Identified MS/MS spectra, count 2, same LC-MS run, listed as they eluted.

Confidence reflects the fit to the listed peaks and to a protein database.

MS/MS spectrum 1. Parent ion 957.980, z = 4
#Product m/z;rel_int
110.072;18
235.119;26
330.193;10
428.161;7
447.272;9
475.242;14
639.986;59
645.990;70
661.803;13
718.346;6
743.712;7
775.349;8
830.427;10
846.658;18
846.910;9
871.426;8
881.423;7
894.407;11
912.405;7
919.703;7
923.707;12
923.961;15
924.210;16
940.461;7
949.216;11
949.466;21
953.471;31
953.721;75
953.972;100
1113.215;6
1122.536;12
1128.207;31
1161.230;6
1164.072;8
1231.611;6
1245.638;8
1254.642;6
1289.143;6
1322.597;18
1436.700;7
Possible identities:
1. HPLVPNQGDHSAHLPRPQQHFLPNQAHQGDHYR (prob. 90%)
Modifications: none
Assignments:
y3: 475.24
y6: 775.35
y7: 912.41
y11: 1322.60
y11^2: 661.80
y12^2: 718.35
y29^3: 1128.21
y30^3: 1161.23
y32^4: 923.71
b2: 235.12
b4: 447.27
b3-H2O: 330.19
b9-H2O: 940.46
b22-NH3^2: 1245.64
precursor-H2O^4: 953.47
precursor-NH3^4: 953.72
imm. H: 110.07
y32^4 isotope: 923.96
y32^4 2nd isotope: 924.21
precursor-NH3^4 isotope: 953.97

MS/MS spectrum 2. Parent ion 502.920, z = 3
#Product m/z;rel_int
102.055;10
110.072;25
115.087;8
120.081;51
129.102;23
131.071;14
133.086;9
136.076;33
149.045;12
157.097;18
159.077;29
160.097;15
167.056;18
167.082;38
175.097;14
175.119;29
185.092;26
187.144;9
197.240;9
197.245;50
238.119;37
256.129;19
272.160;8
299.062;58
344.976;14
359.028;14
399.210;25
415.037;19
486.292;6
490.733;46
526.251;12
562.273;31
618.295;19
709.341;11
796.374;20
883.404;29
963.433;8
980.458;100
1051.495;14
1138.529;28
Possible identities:
1. TGIPSAPSSFYSHR (prob. 99%)
Modifications: none
Assignments:
y1: 175.12
y3: 399.21
y4: 562.27
y5: 709.34
y6: 796.37
y7: 883.40
y8: 980.46
y8^2: 490.73
y9: 1051.50
y9^2: 526.25
y10: 1138.53
y11^2: 618.30
b2: 159.08
b3: 272.16
y8-NH3: 963.43
PS-CO internal: 157.10
PS-H2O internal: 167.08
PS internal: 185.09
PSA-H2O internal: 238.12
PSA internal: 256.13
imm. H: 110.07
imm. F: 120.08
imm. Y: 136.08

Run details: Sample source (organism): Homo sapiens. The sample: strain: HEK293; material: cells; fraction: 06. The proteins underwent trypsin digestion. Note that fragmentation was by HCD.